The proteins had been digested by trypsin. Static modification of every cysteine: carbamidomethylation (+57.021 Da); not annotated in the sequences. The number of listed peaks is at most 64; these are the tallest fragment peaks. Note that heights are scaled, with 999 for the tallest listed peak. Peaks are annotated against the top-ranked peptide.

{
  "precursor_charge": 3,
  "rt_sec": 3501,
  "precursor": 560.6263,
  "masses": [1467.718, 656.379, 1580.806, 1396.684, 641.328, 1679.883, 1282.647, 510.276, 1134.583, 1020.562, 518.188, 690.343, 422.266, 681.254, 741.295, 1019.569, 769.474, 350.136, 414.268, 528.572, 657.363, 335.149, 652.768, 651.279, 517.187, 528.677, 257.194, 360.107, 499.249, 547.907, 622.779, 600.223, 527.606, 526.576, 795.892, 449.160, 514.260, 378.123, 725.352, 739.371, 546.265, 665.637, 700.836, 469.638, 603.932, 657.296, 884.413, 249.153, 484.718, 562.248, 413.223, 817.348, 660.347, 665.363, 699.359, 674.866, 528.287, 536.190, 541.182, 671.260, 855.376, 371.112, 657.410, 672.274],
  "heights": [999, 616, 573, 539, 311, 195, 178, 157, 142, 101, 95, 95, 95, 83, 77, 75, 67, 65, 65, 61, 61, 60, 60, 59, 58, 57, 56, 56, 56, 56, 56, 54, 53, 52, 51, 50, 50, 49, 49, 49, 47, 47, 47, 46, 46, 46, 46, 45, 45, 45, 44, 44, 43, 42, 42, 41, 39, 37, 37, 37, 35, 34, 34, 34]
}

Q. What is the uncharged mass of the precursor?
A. Multiplying (m/z − 1.00728) by 3 gives a neutral mass of 1678.857 Da.

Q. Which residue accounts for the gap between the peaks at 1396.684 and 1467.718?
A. Gap of 71.034 observed, consistent with residue mass 71.037 for alanine (A).

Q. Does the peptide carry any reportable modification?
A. No modification to report.

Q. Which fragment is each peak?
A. y2-H2O (257.194), y3 (422.266), y8^2+ (510.276), y13^3+ (527.606), b5-H2O (528.287), y10^2+ (641.328), y5 (656.379), y11-NH3^2+ (690.343), y12-H2O^2+ (725.352), y6 (769.474), y8 (1019.569), y9 (1134.583), y11 (1396.684), y12 (1467.718), y13 (1580.806)

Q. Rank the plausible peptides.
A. VLADFDSYLPHFKK
Match probability: 99%
Alternative assignments: n/a